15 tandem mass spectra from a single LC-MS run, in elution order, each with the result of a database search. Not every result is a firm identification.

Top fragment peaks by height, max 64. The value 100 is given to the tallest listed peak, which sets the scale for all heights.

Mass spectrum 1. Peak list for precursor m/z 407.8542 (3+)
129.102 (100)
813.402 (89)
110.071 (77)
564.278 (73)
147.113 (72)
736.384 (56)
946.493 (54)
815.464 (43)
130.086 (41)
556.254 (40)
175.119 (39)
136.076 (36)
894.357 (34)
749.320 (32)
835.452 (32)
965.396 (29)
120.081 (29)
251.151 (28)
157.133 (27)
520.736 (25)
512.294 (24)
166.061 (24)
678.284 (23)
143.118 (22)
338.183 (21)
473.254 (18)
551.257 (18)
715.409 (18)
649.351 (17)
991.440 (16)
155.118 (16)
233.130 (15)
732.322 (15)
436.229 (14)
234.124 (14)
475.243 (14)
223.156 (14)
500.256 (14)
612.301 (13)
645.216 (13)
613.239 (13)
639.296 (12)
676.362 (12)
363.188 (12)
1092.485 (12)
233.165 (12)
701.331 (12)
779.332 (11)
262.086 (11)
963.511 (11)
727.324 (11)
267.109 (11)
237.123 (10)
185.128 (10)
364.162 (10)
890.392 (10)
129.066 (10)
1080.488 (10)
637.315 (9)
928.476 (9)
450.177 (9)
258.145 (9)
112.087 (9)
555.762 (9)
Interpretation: VMTYDHHYR, 0.98
Elemental formula: C54H76N16O15S
Specificity: one end was not made by the enzyme
Annotation:
- immonium H, 110.071
- immonium R-NH3, 112.087
- immonium Y, 136.076
- y1, 175.119
- y2, 338.183
- y3, 475.243
- y4, 612.301
- y5, 727.324
- y6, 890.392
- y7, 991.440

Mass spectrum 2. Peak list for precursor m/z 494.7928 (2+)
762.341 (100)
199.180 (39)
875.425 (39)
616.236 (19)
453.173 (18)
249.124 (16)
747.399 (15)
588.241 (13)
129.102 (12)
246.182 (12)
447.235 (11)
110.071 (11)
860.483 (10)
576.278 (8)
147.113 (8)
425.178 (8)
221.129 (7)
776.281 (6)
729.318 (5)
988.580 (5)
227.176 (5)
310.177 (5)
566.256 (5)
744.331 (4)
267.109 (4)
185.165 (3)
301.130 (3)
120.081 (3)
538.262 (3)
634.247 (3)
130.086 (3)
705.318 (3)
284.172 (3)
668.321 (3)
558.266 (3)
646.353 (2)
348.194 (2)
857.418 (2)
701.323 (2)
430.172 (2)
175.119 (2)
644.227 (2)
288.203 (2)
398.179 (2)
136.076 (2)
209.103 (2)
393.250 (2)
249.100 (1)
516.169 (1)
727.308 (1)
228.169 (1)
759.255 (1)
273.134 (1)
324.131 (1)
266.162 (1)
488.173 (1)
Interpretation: KLTTQELR, 0.85
Elemental formula: C42H77N13O14
Specificity: one end was not made by the enzyme
Annotation:
- y1, 175.119
- y2, 288.203
- y5, 646.353
- y6, 747.399
- y7, 860.483
- prec, 988.580

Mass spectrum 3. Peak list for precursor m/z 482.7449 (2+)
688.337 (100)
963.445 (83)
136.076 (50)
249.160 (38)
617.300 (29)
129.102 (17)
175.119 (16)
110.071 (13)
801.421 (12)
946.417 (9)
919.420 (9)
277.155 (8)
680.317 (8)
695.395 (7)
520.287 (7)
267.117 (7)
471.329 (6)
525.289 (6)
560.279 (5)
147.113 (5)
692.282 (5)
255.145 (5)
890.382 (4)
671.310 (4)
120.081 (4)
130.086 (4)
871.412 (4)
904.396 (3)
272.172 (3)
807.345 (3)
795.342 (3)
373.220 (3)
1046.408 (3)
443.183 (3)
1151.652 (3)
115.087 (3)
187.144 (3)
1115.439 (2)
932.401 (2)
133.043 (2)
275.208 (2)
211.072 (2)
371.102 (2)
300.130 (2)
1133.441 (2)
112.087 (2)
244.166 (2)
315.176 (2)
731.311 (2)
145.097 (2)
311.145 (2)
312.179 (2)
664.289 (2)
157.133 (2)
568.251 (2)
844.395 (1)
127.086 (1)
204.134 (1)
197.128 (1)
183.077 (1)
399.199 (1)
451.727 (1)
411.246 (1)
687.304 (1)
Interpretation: YLAGGNVDR, 0.99
Elemental formula: C41H65N13O14
Specificity: one end was not made by the enzyme
Annotation:
- immonium R-NH3, 112.087
- immonium Y, 136.076
- y1, 175.119
- a2, 249.160
- b2, 277.155
- internal AGGN, 300.130
- y5, 560.279
- y6, 617.300
- y7-NH3, 671.310
- y7, 688.337
- y8, 801.421

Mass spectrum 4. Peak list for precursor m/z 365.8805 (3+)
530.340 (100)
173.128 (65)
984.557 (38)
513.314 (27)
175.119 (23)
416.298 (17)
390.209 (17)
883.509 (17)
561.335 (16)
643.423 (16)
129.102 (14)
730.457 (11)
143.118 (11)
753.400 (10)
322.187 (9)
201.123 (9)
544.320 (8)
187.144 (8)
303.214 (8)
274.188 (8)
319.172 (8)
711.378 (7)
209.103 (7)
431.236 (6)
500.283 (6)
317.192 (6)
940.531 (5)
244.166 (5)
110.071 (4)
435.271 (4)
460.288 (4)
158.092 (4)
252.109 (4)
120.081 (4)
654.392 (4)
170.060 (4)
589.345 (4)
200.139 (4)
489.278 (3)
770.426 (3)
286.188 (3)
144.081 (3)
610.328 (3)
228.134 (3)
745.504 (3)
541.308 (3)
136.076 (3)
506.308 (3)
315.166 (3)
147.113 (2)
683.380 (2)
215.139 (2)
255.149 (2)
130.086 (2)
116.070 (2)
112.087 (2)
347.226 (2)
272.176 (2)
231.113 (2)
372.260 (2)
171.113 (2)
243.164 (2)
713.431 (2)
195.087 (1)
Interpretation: AHLIATVASGR, 0.90
Elemental formula: C47H82N16O14
Specificity: one end was not made by the enzyme
Annotation:
- immonium H, 110.071
- immonium R-NH3, 112.087
- y1-NH3, 158.092
- y1, 175.119
- b2, 209.103
- y3, 319.172
- b3, 322.187
- y4, 390.209
- b4, 435.271
- y5, 489.278
- b5, 506.308
- b6-H2O, 589.345

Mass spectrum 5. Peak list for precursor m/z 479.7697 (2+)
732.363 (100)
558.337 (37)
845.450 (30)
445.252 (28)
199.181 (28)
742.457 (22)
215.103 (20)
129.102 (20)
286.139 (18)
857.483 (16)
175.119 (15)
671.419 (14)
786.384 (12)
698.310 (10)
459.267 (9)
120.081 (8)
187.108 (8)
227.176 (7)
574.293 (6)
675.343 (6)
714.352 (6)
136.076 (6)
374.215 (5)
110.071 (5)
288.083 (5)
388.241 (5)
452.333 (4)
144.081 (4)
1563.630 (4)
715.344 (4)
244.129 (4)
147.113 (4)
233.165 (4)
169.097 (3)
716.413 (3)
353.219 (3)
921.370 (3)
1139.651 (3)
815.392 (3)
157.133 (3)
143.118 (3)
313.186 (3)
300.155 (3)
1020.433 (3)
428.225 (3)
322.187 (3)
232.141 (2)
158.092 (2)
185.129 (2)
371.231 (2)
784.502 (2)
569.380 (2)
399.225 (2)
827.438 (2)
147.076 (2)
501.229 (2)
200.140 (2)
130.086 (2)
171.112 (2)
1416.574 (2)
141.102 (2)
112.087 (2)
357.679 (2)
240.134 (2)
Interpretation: ILGTDNLGR, 0.95
Elemental formula: C40H71N13O14
Specificity: one end was not made by the enzyme
Annotation:
- immonium R-NH3, 112.087
- internal LG-CO, 143.118
- y1-NH3, 158.092
- internal LG, 171.112
- y1, 175.119
- a2, 199.181
- b2, 227.176
- y2, 232.141
- y7-H2O^2+, 357.679
- y4, 459.267
- y5, 574.293
- y6, 675.343
- y7-H2O, 714.352
- y7-NH3, 715.344
- y7, 732.363
- y8-H2O, 827.438
- y8, 845.450

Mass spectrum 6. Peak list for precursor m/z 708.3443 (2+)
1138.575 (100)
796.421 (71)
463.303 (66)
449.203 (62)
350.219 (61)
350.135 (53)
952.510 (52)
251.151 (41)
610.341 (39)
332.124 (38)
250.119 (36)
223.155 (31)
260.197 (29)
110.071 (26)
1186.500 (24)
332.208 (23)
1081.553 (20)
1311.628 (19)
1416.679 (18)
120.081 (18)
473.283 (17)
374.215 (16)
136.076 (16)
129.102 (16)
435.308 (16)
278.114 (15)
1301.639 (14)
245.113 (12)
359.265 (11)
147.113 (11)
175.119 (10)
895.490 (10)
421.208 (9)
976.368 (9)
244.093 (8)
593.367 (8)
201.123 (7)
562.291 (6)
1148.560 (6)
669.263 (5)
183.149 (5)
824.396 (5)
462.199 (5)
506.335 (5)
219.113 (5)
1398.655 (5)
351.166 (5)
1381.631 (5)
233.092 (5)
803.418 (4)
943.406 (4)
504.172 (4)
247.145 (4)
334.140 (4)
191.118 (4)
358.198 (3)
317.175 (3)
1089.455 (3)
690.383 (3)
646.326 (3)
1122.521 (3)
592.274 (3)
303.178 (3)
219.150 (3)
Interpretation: NYGEGVWHVAQR, 0.99
Elemental formula: C63H90N20O18
Specificity: one end was not made by the enzyme
Annotation:
- immonium H, 110.071
- immonium Y, 136.076
- y1, 175.119
- internal GEG, 244.093
- a2, 250.119
- b2, 278.114
- y2, 303.178
- internal YGE-H2O, 332.124
- internal YGE, 350.135
- y3, 374.215
- y4, 473.283
- b5-NH3, 504.172
- y5, 610.341
- y6, 796.421
- y7, 895.490
- b8, 943.406
- y8, 952.510
- y9, 1081.553
- y10, 1138.575
- y11, 1301.639

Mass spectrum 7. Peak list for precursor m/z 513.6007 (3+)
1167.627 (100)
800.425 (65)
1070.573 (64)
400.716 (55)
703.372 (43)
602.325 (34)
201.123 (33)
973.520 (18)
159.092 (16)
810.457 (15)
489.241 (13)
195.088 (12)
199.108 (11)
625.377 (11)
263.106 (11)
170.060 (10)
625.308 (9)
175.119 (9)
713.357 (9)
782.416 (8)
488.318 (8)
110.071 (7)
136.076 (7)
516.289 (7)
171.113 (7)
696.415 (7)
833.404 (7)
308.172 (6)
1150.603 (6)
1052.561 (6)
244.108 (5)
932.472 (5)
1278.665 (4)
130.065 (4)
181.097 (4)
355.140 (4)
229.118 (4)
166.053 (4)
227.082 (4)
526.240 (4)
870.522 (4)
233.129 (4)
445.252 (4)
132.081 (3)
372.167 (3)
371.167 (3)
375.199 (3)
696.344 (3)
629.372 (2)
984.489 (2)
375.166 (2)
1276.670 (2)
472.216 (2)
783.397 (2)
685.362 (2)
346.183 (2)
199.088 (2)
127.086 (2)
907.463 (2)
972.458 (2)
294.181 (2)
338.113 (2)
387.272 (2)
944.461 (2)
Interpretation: WGQPPYNAHTVLR, 0.99
Elemental formula: C71H103N21O18
Specificity: one end was not made by the enzyme
Annotation:
- immonium H, 110.071
- immonium Y, 136.076
- immonium W, 159.092
- y1, 175.119
- internal TV, 201.123
- b2, 244.108
- b3-NH3, 355.140
- b3, 372.167
- internal PYN, 375.166
- y3, 387.272
- internal PPYN, 472.216
- y4, 488.318
- b9^2+, 526.240
- y5, 625.377
- y6, 696.415
- y7, 810.457
- y8, 973.520
- y9-H2O, 1052.561
- y9, 1070.573
- y10-NH3, 1150.603
- y10, 1167.627
- y11-NH3, 1278.665

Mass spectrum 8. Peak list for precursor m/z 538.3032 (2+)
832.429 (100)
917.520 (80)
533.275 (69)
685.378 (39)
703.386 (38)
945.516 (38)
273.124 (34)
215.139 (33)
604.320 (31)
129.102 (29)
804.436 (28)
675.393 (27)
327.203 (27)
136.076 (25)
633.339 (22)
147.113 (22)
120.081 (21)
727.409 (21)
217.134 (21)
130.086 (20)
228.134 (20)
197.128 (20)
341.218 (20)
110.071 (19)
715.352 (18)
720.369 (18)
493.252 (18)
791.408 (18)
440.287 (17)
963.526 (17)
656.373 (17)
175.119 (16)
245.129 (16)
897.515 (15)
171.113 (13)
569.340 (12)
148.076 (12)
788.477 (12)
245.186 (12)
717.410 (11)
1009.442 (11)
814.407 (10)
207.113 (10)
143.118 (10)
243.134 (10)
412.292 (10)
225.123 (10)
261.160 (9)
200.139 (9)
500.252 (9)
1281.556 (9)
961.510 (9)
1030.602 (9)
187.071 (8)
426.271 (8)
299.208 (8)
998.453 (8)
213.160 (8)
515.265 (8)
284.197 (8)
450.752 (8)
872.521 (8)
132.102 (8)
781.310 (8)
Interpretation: IGLASPTM[+15.9949]IR isolated at M+1, 0.85
Elemental formula: C46H83N13O14S
Annotation:
- a2, 143.118
- b2, 171.113
- y1, 175.119
- b3, 284.197
- y5-CH4SO, 569.340
- y5, 633.339
- y6-CH4SO, 656.373
- y6, 720.369
- y7-CH4SO, 727.409
- y7, 791.408
- y9-CH4SO, 897.515
- y9, 961.510

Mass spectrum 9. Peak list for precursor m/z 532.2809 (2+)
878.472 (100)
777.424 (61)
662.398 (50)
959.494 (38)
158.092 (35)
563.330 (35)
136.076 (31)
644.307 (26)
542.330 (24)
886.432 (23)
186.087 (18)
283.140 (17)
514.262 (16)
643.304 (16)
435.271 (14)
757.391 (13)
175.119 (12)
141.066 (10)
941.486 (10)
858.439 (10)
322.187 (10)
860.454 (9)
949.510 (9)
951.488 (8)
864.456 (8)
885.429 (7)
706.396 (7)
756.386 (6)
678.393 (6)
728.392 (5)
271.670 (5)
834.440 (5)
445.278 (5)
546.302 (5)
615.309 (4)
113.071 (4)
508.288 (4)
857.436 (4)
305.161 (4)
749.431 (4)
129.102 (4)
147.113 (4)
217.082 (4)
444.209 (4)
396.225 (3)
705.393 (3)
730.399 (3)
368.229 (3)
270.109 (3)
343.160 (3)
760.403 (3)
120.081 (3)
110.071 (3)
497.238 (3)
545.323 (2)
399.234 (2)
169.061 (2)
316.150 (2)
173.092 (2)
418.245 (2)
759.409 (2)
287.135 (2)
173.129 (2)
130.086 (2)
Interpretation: NATDVQIFR, 0.99
Elemental formula: C46H74N14O15
Specificity: one end was not made by the enzyme
Annotation:
- immonium F, 120.081
- a2, 158.092
- b2-NH3, 169.061
- internal AT, 173.092
- y1, 175.119
- b2, 186.087
- internal TD, 217.082
- b3-NH3, 270.109
- b3, 287.135
- y2-NH3, 305.161
- internal TDV, 316.150
- y2, 322.187
- internal DVQ, 343.160
- y3-NH3, 418.245
- y3, 435.271
- internal TDVQ, 444.209
- y4-H2O, 545.323
- y4-NH3, 546.302
- y4, 563.330
- y5, 662.398
- y6-H2O, 759.409
- y6-NH3, 760.403
- y6, 777.424
- y7-H2O, 860.454
- y7, 878.472
- y8, 949.510

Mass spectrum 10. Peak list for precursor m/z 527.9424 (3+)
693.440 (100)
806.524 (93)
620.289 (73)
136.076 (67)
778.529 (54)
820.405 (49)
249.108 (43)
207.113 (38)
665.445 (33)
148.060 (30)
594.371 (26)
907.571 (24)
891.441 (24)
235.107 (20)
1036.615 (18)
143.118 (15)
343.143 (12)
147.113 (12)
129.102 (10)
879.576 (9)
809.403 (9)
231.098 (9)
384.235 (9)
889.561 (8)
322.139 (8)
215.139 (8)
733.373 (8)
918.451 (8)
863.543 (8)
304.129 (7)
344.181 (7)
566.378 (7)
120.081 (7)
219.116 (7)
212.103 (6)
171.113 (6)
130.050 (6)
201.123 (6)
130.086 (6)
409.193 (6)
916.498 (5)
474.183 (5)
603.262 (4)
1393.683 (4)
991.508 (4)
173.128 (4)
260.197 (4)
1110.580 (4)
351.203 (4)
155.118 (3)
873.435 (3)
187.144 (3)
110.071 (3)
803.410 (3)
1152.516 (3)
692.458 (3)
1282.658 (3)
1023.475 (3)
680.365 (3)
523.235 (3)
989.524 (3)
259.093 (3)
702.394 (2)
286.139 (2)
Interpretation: AVETAGHLDLDAELK, 0.80
Annotation:
- immonium H, 110.071
- y1-H2O, 129.102
- y1-NH3, 130.086
- a2, 143.118
- y1, 147.113
- b2, 171.113
- y2, 260.197
- y7, 803.410
- y8, 916.498
- y10, 1110.580
- y12, 1282.658
- y13-H2O, 1393.683

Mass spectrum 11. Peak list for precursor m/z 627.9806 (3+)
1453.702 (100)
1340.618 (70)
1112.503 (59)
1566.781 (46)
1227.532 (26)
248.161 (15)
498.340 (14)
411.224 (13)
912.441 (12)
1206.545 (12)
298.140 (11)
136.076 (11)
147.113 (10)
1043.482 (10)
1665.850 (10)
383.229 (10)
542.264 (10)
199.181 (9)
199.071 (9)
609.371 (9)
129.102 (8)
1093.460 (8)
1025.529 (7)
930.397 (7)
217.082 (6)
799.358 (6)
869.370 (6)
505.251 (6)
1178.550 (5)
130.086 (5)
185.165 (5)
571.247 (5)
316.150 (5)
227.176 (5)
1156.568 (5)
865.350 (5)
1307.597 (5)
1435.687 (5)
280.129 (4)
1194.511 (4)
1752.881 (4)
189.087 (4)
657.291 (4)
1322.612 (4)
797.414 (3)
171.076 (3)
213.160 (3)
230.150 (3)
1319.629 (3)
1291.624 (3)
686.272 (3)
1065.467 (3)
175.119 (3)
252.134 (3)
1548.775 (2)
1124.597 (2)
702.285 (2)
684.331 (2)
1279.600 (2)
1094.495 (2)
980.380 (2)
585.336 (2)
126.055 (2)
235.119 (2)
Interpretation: ESVIILDSRPDDMYTK, 0.99
Elemental formula: C81H132N20O29S
Specificity: one end was not made by the enzyme
Annotation:
- y1-H2O, 129.102
- y1-NH3, 130.086
- immonium Y, 136.076
- y1, 147.113
- internal VI-CO, 185.165
- a2, 189.087
- b2-H2O, 199.071
- internal II-CO, 199.181
- internal VI, 213.160
- b2, 217.082
- internal II, 227.176
- y2-H2O, 230.150
- y2, 248.161
- b3-H2O, 298.140
- b3, 316.150
- y3, 411.224
- y4, 542.264
- y5, 657.291
- y7, 869.370
- y9-H2O, 1094.495
- y9, 1112.503
- y10, 1227.532
- y11-H2O, 1322.612
- y11, 1340.618
- y12-H2O, 1435.687
- y12, 1453.702
- y13-H2O, 1548.775
- y13, 1566.781
- y14, 1665.850
- y15, 1752.881

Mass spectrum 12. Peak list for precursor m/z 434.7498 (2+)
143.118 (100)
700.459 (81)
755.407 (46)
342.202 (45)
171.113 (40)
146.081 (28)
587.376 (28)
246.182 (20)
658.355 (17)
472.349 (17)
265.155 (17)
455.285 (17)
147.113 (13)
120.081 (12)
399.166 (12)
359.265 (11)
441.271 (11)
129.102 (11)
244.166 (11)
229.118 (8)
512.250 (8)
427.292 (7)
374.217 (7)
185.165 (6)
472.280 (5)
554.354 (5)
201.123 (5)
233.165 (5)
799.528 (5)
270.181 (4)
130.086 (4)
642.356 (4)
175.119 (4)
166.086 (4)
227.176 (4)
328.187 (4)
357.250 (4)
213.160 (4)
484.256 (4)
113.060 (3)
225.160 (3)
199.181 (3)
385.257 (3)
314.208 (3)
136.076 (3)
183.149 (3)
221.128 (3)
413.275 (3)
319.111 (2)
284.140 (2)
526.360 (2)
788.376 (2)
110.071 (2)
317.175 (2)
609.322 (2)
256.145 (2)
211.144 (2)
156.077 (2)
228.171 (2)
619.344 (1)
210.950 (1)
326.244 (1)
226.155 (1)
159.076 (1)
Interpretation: LPWDLPK, 0.99
Elemental formula: C43H65N9O10
Specificity: one end was not made by the enzyme
Annotation:
- y1-H2O, 129.102
- y1-NH3, 130.086
- y1, 147.113
- a2, 183.149
- b2, 211.144
- y2-H2O, 226.155
- y2, 244.166
- y3, 357.250
- y4, 472.280
- a4, 484.256
- b4, 512.250
- y5, 658.355
- y6, 755.407

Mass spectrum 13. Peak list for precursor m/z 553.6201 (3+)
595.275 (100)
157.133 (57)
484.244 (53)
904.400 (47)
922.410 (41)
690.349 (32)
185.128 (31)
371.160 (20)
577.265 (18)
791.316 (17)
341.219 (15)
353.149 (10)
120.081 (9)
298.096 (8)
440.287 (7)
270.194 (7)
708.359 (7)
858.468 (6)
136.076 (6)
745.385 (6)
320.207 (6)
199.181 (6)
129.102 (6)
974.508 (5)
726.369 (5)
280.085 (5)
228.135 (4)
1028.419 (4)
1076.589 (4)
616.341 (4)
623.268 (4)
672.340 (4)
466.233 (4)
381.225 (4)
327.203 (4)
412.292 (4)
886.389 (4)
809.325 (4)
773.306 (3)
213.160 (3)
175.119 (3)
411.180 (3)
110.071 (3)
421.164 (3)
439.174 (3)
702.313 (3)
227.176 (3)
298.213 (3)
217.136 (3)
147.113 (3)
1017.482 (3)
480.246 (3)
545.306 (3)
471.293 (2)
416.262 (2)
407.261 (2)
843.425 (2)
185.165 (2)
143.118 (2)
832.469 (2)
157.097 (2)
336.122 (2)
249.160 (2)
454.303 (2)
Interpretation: MIDENVVIEAEGIAR, 0.75
Annotation:
- y1, 175.119
- a2, 217.136
- y4, 416.262
- y5, 545.306
- y6, 616.341
- b6, 702.313
- y7, 745.385
- y8, 858.468

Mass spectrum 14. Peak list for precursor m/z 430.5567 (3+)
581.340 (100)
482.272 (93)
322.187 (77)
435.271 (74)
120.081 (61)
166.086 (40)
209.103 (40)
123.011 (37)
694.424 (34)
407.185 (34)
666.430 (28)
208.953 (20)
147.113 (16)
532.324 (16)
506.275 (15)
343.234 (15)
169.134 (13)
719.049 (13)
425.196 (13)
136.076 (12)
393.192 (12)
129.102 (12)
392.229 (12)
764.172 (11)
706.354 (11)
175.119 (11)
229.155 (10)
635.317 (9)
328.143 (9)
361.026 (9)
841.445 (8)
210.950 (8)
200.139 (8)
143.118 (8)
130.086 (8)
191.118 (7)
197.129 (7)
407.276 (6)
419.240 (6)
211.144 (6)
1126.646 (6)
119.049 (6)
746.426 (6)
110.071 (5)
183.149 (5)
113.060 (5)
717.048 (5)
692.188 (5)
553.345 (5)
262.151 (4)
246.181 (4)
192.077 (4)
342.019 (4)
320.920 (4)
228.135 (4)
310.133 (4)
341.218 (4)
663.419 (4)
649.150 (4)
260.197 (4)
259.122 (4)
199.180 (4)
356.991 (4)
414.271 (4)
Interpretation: NIDAAVAEIMSR, 0.85
Elemental formula: C53H92N16O19S
Specificity: one end was not made by the enzyme
Annotation:
- y1, 175.119
- a2, 200.139
- b2, 228.135
- y2, 262.151
- y3, 393.192
- y4, 506.275
- y5, 635.317
- y6, 706.354

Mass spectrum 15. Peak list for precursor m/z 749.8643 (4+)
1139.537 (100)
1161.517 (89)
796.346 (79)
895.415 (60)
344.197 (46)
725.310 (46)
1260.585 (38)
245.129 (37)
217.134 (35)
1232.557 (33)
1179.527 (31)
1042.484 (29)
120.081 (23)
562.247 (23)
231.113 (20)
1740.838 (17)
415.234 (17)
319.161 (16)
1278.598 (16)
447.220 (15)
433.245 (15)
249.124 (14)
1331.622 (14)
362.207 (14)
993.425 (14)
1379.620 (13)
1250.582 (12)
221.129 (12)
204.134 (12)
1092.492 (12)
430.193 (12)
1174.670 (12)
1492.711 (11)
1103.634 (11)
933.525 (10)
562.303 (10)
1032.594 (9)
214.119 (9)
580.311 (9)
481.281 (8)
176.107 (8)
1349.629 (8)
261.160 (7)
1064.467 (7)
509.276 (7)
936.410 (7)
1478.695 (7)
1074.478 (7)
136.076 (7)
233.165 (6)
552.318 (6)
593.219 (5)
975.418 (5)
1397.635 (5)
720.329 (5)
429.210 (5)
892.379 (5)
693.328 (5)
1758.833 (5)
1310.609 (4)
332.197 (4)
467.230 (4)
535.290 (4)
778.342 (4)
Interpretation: FTLFAPDEAVAHGDTVSVPFVAYDQN[+0.9840]GK, 0.99
Elemental formula: C137H198N32O44
Annotation:
- immonium F, 120.081
- immonium Y, 136.076
- y2, 204.134
- internal PF-CO, 217.134
- a2, 221.129
- b2-H2O, 231.113
- internal LF-CO, 233.165
- internal PF, 245.129
- b2, 249.124
- internal LF, 261.160
- y3, 319.161
- internal LFA, 332.197
- b3-H2O, 344.197
- b3, 362.207
- internal PFVA, 415.234
- y4-H2O, 429.210
- y4-NH3, 430.193
- internal TLFA, 433.245
- y4, 447.220
- a4, 481.281
- b4, 509.276
- a5, 552.318
- y5, 562.247
- b5-H2O, 562.303
- b5, 580.311
- internal PFVAYD, 693.328
- y6, 725.310
- y7-H2O, 778.342
- y7, 796.346
- y8, 895.415
- y9, 1042.484
- y10, 1139.537
- b17-H2O, 1740.838
- b17, 1758.833

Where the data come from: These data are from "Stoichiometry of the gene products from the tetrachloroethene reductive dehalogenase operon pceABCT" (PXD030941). Cell-free extracts and soluble and membrane fractions from cultures grown on H2 with tetrachloroethene were analysed by discovery shotgun proteomics. These runs guided peptide selection for a targeted, heavy-peptide quantification. Enzyme: trypsin. MS used: Orbitrap Exploris 480.